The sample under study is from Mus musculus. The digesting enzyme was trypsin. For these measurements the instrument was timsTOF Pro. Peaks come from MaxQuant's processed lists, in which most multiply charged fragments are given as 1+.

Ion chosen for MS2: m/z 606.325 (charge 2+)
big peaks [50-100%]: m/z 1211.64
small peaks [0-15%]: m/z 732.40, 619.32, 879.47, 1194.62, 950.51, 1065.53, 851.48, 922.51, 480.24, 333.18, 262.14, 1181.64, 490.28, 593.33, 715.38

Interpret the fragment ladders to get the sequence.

Charge 2+ and m/z 606.325 put the neutral mass of the precursor at 1210.635 Da.

The y ions, taken from the C-terminus, build up from water plus a proton (19.018):
y2 262.14: +243.12 = maybe D + K, or R + S; order not shown
y3 333.18: +71.04 = A
y4 480.24: +147.06 = F
y5 593.33: +113.09 = L/I
Delta (MH+ - last y): 618.31 = residues left unassigned

We read the b series from the N-terminus, starting from a proton (1.007):
b 490.28: +489.27 = residues left unassigned
b 619.32: +129.04 = E
b 732.40: +113.08 = L/I
b 879.47: +147.07 = F
b 950.51: +71.04 = A
b 1065.53: +115.02 = D
Whole peptide (MH+, less water) minus the last b ion: 128.10 = K

What the steps support is (489.27 Da)ELFADK; they leave the rest open. Any L could be I.

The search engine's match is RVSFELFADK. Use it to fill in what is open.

The gap of 489.27 is RVSF, calculated 489.270.
The whole peptide comes to 1210.635 Da, against 1210.635 measured.

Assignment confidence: 99%
Assigned peaks: 262.14 y2; 333.18 y3; 480.24 y4; 593.33 y5; 490.28 b4; 619.32 b5; 732.40 b6; 879.47 b7; 950.51 b8; 1065.53 b9; 715.38 b6-NH3; 851.48 a7; 922.51 a8; 1211.64 precursor